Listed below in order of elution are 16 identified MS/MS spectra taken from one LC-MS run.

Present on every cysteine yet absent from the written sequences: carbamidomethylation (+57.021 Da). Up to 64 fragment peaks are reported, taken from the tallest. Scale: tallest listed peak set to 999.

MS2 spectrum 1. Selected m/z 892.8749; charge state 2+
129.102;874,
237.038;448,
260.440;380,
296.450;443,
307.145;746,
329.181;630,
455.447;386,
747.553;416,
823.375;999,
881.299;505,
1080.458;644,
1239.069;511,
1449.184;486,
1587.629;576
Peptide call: AKEECSPCPAGQYCK
Posterior probability: 90%
Mods: only the fixed ones
Theoretical neutral mass: 1783.7328 Da
Cleavages seen: 4 of 14
Order not shown by the fragments: A1-E3, E4-S6, P7-C8, P9-Y13, C14-K15
Identified fragments: 129.102 y1-H2O; 307.145 y2; 329.181 b3; 823.375 y7; 1080.458 y9

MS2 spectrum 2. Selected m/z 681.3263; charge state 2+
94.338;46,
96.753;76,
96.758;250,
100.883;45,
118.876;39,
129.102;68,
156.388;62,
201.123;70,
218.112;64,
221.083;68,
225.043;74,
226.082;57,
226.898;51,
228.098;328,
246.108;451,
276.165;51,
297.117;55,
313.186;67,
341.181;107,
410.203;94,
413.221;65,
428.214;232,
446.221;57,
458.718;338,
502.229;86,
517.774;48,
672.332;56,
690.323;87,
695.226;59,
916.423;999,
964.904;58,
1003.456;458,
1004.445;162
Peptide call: SGTLSPEYNHTR
Posterior probability: 99%
Mods: none
Theoretical neutral mass: 1360.6371 Da
Cleavages seen: 6 of 11
Order not shown by the fragments: S1-T3, P6-E7, Y8-N9, T11-R12
Identified fragments: 201.123 internal LS; 218.112 a3; 228.098 b3-H2O; 246.108 b3; 276.165 y2; 341.181 b4-H2O; 413.221 y3; 428.214 b5-H2O; 446.221 b5; 458.718 y7^2; 502.229 y8^2; 672.332 b7; 690.323 y5; 916.423 y7; 1003.456 y8

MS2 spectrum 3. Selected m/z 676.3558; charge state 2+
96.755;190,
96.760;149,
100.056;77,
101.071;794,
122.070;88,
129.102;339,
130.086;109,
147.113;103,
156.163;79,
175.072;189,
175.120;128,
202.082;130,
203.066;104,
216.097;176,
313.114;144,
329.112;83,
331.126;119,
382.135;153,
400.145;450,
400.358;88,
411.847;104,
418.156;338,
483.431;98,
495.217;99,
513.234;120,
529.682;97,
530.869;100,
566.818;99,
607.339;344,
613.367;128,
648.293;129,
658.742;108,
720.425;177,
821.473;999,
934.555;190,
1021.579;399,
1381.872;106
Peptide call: DSQSITISSASKK
Posterior probability: 99%
Mods: none
Theoretical neutral mass: 1350.6991 Da
Cleavages seen: 7 of 12
Order not shown by the fragments: D1-S2, S8-K12
Identified fragments: 101.071 immonium Q; 129.102 y1-H2O; 130.086 y1-NH3; 147.113 y1; 175.072 a2; 203.066 b2; 216.097 internal SQ; 313.114 b3-H2O; 331.126 b3; 400.145 b4-H2O; 418.156 b4; 513.234 b5-H2O; 566.818 y11-NH3^2; 607.339 y6; 720.425 y7; 821.473 y8; 934.555 y9; 1021.579 y10

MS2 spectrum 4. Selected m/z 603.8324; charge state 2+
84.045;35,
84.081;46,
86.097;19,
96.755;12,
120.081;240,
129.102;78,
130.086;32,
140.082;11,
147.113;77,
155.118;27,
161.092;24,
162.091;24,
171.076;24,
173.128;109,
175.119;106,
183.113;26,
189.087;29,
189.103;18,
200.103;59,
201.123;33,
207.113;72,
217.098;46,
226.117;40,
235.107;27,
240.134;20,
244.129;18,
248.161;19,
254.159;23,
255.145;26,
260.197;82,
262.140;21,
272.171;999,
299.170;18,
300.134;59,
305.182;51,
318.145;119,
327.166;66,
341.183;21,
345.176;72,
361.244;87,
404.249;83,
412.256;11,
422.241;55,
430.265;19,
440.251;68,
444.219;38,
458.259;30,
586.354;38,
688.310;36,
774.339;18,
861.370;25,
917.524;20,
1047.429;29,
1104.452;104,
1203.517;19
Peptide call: TSTTVDKLVDK
Posterior probability: 90%
Mods: none
Theoretical neutral mass: 1205.6503 Da
Cleavages seen: 4 of 10
Order not shown by the fragments: T1-S2, T4-V9
Identified fragments: 84.081 immonium K-NH3; 86.097 immonium L/I; 129.102 y1-H2O; 130.086 y1-NH3; 147.113 y1; 161.092 a2; 171.076 b2-H2O; 189.087 b2; 244.129 y2-H2O; 262.140 y2; 917.524 y8

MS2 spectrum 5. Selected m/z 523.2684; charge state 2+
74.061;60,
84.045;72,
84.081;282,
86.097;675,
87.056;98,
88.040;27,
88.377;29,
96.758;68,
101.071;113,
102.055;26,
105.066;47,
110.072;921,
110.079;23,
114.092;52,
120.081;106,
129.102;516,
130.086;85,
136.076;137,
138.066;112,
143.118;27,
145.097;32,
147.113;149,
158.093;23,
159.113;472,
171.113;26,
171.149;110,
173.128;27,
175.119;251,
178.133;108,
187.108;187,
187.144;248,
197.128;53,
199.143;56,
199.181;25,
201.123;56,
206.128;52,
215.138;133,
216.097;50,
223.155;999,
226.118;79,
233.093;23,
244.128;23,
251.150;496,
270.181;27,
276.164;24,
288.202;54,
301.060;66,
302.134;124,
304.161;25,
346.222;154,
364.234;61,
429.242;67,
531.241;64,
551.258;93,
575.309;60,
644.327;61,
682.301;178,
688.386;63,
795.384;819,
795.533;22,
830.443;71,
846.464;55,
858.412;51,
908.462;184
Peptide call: HILMGSTMR
Posterior probability: 99%
Mods: none
Theoretical neutral mass: 1044.5209 Da
Cleavages seen: 5 of 8
Order not shown by the fragments: G5-M8
Identified fragments: 74.061 immonium T; 86.097 immonium L/I; 110.072 immonium H; 158.093 y1-NH3; 175.119 y1; 223.155 a2; 233.093 internal TM; 251.150 b2; 346.222 b3-H2O; 364.234 b3; 551.258 y5; 682.301 y6; 795.384 y7; 908.462 y8

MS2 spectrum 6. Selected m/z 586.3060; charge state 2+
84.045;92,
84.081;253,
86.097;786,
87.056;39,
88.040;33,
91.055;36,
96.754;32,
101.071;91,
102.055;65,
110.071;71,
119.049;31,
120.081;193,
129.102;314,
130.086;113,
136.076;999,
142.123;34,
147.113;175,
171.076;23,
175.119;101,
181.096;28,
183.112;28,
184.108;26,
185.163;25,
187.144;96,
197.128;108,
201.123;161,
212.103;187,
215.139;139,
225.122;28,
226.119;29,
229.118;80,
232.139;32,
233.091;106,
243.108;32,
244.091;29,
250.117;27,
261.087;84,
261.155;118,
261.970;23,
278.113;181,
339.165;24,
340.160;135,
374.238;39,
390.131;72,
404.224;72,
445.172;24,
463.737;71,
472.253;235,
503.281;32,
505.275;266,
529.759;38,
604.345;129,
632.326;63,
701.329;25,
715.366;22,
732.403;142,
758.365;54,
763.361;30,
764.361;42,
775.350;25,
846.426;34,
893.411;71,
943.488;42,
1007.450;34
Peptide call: IDPNQVTATGR
Posterior probability: 99%
Mods: none
Theoretical neutral mass: 1170.5993 Da
Cleavages seen: 9 of 10
Order not shown by the fragments: A8-T9
Identified fragments: 84.045 immonium Q-NH3; 86.097 immonium L/I; 87.056 immonium N; 88.040 immonium D; 101.071 immonium Q; 175.119 y1; 201.123 a2; 229.118 b2; 232.139 y2; 340.160 internal PNQ; 404.224 y4; 463.737 y9-NH3^2; 472.253 y9^2; 505.275 y5; 529.759 y10^2; 604.345 y6; 715.366 y7-NH3; 732.403 y7; 846.426 y8; 943.488 y9

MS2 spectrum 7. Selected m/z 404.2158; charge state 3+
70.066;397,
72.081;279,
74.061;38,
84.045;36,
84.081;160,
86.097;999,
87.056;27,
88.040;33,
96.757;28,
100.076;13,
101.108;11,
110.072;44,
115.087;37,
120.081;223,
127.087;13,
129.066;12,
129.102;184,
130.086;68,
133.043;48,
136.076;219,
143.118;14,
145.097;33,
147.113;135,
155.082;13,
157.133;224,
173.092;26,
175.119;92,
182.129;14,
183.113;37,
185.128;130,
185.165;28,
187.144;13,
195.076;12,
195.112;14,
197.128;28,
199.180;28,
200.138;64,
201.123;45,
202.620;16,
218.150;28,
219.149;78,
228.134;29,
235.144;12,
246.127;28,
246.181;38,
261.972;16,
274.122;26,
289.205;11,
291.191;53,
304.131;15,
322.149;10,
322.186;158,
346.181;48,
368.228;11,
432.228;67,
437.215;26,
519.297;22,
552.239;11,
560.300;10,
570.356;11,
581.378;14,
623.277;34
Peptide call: KM[Oxidation]GVPYCIVK
Posterior probability: 90%
Mods: oxidation on M2
Theoretical neutral mass: 1209.6250 Da
Cleavages seen: 4 of 9
Order not shown by the fragments: K1-V4, P5-Y6, C7-I8
Identified fragments: 70.066 immonium P; 72.081 immonium V; 74.061 y1^2; 84.081 immonium K-NH3; 86.097 immonium L/I; 101.108 a1; 129.102 y1-H2O; 130.086 y1-NH3; 133.043 immonium C(cam); 136.076 immonium Y; 147.113 y1; 197.128 internal VP; 246.127 internal CI-CO; 246.181 y2; 274.122 internal CI; 304.131 internal M[Oxidation]GV; 368.228 b4-CH4SO; 432.228 b4; 519.297 y4

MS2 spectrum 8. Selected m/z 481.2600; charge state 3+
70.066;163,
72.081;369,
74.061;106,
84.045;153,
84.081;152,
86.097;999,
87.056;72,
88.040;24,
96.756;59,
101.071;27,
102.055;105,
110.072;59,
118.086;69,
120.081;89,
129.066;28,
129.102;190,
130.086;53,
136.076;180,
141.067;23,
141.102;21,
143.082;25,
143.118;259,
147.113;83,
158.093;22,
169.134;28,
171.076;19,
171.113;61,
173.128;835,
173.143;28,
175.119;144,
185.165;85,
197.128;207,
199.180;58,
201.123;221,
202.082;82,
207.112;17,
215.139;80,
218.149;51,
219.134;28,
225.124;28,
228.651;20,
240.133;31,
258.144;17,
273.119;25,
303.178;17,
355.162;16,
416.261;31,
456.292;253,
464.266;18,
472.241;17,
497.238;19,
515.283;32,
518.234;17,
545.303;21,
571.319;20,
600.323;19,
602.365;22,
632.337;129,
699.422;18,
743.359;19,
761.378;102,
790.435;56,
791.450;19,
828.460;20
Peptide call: ELSNAVEKDPALR
Posterior probability: 99%
Mods: none
Theoretical neutral mass: 1440.7573 Da
Cleavages seen: 7 of 12
Order not shown by the fragments: E1-L2, S3-A5, P10-L12
Identified fragments: 70.066 immonium P; 72.081 immonium V; 84.045 immonium E-H2O; 84.081 immonium K-NH3; 86.097 immonium L/I; 87.056 immonium N; 88.040 immonium D; 102.055 a1; 158.093 y1-NH3; 175.119 y1; 215.139 a2; 225.124 b2-H2O; 228.651 y4^2; 273.119 internal SNA; 456.292 y4; 464.266 y8^2; 472.241 internal VEKD; 497.238 b5-H2O; 571.319 y5; 600.323 y11^2; 699.422 y6; 743.359 b7; 828.460 y7

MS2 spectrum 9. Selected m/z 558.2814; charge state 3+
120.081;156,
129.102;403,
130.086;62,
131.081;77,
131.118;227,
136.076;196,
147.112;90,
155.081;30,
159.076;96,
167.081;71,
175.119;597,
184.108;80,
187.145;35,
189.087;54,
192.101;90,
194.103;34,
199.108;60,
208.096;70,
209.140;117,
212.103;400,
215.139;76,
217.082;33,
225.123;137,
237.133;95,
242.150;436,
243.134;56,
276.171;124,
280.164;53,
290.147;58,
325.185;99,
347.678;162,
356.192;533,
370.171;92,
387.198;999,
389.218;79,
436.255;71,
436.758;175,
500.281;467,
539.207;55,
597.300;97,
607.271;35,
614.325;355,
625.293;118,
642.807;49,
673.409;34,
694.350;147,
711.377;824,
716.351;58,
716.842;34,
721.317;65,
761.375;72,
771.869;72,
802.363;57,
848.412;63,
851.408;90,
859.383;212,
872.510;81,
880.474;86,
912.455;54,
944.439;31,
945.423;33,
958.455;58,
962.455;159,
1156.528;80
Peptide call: IQFKEDSNPNLPDR
Posterior probability: 99%
Mods: none
Theoretical neutral mass: 1671.8216 Da
Cleavages seen: 11 of 13
Order not shown by the fragments: I1-Q2, E5-D6
Identified fragments: 120.081 immonium F; 175.119 y1; 184.108 internal NP-CO; 194.103 y3^2; 212.103 internal NP; 225.123 b2-NH3; 242.150 b2; 276.171 internal FK; 290.147 y2; 325.185 internal PNL; 347.678 y6-NH3^2; 356.192 y6^2; 370.171 y3-NH3; 387.198 y3; 389.218 b3; 500.281 y4; 597.300 y5-NH3; 614.325 y5; 642.807 y11^2; 694.350 y6-NH3; 711.377 y6; 716.351 y12^2; 761.375 b6; 848.412 b7; 912.455 y8; 944.439 b8-H2O; 945.423 b8-NH3; 962.455 b8; 1156.528 y10

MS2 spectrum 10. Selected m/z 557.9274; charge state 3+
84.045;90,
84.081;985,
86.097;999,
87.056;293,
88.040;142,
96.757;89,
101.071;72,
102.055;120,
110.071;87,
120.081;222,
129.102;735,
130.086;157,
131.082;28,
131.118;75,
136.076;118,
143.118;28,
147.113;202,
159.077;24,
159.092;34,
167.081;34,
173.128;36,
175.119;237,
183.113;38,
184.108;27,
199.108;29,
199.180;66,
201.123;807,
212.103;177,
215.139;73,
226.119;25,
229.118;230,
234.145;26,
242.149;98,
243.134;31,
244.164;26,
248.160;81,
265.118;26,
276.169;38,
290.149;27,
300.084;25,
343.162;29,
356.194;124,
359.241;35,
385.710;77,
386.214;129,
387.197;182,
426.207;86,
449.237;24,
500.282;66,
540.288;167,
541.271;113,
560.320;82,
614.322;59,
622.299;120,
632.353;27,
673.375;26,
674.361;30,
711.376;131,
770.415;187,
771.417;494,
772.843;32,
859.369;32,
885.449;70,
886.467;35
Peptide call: KDSDAEEFKGWMTK
Posterior probability: 90%
Mods: none
Theoretical neutral mass: 1670.7610 Da
Cleavages seen: 4 of 13
Order not shown by the fragments: K1-E7, F8-K9, G10-M12
Identified fragments: 84.045 immonium E-H2O; 84.081 immonium K-NH3; 88.040 immonium D; 102.055 immonium E; 120.081 immonium F; 129.102 y1-H2O; 130.086 y1-NH3; 147.113 y1; 159.092 immonium W; 226.119 b2-H2O; 248.160 y2; 449.237 y7^2; 622.299 y5
Another precursor seems to contribute: IQFKEDSNPNLPDR, charge 3, m/z 558.28; its peaks: 175.119 y1; 242.149 b2; 290.149 y2; 387.197 y3; 500.282 y4; 614.322 y5; 711.376 y6

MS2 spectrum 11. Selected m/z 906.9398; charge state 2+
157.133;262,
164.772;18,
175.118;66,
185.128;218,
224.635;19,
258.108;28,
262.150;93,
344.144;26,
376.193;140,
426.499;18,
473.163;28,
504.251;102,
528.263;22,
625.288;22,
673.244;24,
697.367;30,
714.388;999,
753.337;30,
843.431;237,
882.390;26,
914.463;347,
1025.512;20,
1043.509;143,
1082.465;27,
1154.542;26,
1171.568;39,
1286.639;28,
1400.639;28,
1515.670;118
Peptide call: AIIDDNQEAEPLQNSR
Posterior probability: 99%
Mods: none
Theoretical neutral mass: 1811.8650 Da
Cleavages seen: 13 of 15
Order not shown by the fragments: A1-I2, P11-L12
Identified fragments: 157.133 a2; 175.118 y1; 185.128 b2; 258.108 internal QE; 262.150 y2; 344.144 internal IDD; 376.193 y3; 473.163 internal DDNQ; 504.251 y4; 528.263 b5; 697.367 y6-NH3; 714.388 y6; 753.337 b7-NH3; 843.431 y7; 882.390 b8-NH3; 914.463 y8; 1043.509 y9; 1082.465 b10-NH3; 1154.542 y10-NH3; 1171.568 y10; 1400.639 y12; 1515.670 y13

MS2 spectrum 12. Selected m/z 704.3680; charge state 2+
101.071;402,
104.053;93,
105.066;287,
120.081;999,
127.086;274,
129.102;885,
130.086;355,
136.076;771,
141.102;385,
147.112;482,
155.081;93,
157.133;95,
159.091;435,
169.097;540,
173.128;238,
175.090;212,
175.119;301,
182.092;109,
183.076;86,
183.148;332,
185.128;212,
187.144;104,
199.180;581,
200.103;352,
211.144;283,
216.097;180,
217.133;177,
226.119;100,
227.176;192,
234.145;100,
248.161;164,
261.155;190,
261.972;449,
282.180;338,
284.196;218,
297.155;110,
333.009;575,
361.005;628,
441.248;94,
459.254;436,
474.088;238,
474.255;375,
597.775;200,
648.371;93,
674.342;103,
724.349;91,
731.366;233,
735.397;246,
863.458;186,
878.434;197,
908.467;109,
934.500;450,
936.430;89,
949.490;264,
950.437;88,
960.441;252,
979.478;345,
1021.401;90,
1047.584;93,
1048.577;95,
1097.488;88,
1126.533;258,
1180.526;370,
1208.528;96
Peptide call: APIFTFGSQPTNK
Posterior probability: 99%
Mods: none
Theoretical neutral mass: 1406.7194 Da
Cleavages seen: 9 of 12
Order not shown by the fragments: A1-P2, S8-Q9, P10-T11
Identified fragments: 101.071 immonium Q; 120.081 immonium F; 129.102 y1-H2O; 130.086 y1-NH3; 141.102 a2; 147.112 y1; 169.097 b2; 261.155 y2; 282.180 b3; 441.248 y4-H2O; 459.254 y4; 674.342 y6; 731.366 y7; 878.434 y8; 979.478 y9

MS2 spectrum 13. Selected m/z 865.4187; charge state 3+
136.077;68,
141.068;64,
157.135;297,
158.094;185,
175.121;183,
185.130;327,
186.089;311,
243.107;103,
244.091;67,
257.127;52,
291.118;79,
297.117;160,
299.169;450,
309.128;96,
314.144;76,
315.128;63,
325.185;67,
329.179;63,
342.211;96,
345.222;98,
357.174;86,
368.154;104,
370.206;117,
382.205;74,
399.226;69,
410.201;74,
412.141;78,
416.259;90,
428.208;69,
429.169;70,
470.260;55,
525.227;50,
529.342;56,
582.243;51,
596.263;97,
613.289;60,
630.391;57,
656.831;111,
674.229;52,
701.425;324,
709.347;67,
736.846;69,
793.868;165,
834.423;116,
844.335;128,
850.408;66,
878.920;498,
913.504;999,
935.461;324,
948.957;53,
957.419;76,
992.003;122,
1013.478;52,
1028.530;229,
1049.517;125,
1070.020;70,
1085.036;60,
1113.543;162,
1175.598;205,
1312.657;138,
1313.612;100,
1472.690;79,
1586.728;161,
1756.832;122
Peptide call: GNHFIEGGDYGNREEYINQLIR
Posterior probability: 90%
Mods: none
Theoretical neutral mass: 2593.2310 Da
Cleavages seen: 6 of 21
Order not shown by the fragments: G1-H3, G7-D9, Y10-N18, Q19-R22
Identified fragments: 136.077 immonium Y; 158.094 y1-NH3; 291.118 b3-H2O; 309.128 b3; 529.342 y4; 834.423 y13^2; 948.957 y16^2; 1013.478 y17^2; 1070.020 y18^2
Another precursor seems to contribute: LANAGADIIGINCHFDPDATLAGIR, charge 3, m/z 865.77; its peaks: 299.169 b3; 345.222 y3; 370.206 b4; 416.259 y4; 613.289 b7; 630.391 y6; 701.425 y7; 913.504 y9; 1028.530 y10; 1175.598 y11; 1312.657 y12; 1472.690 y13; 1586.728 y14; 1756.832 y16

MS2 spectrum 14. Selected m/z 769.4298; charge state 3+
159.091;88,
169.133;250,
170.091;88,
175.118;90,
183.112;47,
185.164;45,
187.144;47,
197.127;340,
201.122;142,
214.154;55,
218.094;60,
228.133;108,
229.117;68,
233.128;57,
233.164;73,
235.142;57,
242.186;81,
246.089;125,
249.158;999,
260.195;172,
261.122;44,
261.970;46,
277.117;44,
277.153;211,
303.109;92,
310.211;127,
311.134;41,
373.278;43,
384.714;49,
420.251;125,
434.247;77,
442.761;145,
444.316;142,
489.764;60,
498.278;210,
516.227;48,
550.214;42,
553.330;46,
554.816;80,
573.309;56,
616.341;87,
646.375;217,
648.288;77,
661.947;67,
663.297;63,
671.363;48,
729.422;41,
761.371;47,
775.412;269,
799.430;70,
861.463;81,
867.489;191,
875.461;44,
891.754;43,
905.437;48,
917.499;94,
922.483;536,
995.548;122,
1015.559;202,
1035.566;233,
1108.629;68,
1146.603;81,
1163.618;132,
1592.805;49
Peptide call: YLPVIKDSQVQLFESDAILK
Posterior probability: 99%
Mods: none
Theoretical neutral mass: 2305.2569 Da
Cleavages seen: 11 of 19
Order not shown by the fragments: Y1-L2, P3-V4, I5-K6, D7-V10, S15-D16, L19-K20
Identified fragments: 169.133 internal PV-CO; 187.144 y3^2; 197.127 internal PV; 228.133 internal QV; 242.186 y2-H2O; 249.158 a2; 260.195 y2; 277.117 internal FE; 277.153 b2; 310.211 internal LPV; 373.278 y3; 444.316 y4; 553.330 internal PVIKD; 573.309 y10-H2O^2; 646.375 y6; 775.412 y7; 917.499 y16^2; 922.483 y8; 1015.559 y18^2; 1035.566 y9; 1146.603 y10-NH3; 1163.618 y10; 1592.805 y14

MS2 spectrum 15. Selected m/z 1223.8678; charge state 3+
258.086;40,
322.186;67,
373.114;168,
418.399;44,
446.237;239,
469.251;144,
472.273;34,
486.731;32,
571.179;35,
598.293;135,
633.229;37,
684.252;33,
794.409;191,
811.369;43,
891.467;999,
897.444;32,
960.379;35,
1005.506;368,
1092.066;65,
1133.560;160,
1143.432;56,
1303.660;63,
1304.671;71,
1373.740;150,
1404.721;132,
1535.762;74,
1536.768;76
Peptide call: SEPCDLM[Oxidation]FFGSDDNFENIMTGLQNPPVEFFR
Posterior probability: 90%
Mods: oxidation on M7
Theoretical neutral mass: 3668.5898 Da
Cleavages seen: 11 of 30
Order not shown by the fragments: S1-F9, G10-I18, G21-L22, P26-V27, F30-R31
Identified fragments: 258.086 internal PC; 322.186 y2; 373.114 internal PCD; 446.237 y7^2; 469.251 y3; 571.179 b5-H2O; 598.293 y4; 633.229 internal PCDLM[Oxidation]; 684.252 b6-H2O; 794.409 y6; 891.467 y7; 1005.506 y8; 1133.560 y9; 1143.432 b9; 1303.660 y11; 1304.671 y11+i; 1404.721 y12; 1535.762 y13; 1536.768 y13+i

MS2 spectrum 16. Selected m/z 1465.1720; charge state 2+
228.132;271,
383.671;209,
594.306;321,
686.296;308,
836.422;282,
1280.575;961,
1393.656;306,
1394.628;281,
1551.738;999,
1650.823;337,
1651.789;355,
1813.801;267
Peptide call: NLEEEALADMYVSAIDDDVLENFWK
Posterior probability: 90%
Mods: none
Theoretical neutral mass: 2928.3375 Da
Cleavages seen: 8 of 24
Order not shown by the fragments: N1-L2, E3-A6, L7-Y11, S13-A14, D16-V19, L20-E21, N22-K25
Identified fragments: 228.132 b2; 594.306 y4; 686.296 b6; 836.422 y6; 1280.575 y10; 1393.656 y11; 1551.738 y13; 1650.823 y14

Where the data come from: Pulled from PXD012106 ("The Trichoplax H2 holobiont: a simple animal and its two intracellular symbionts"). The sample analysed here came from Trichoplax sp. H2. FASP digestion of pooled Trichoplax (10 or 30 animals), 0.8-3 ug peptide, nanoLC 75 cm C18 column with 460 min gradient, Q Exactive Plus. The protein sample was treated with trypsin for digestion. MS/MS fragmentation: HCD.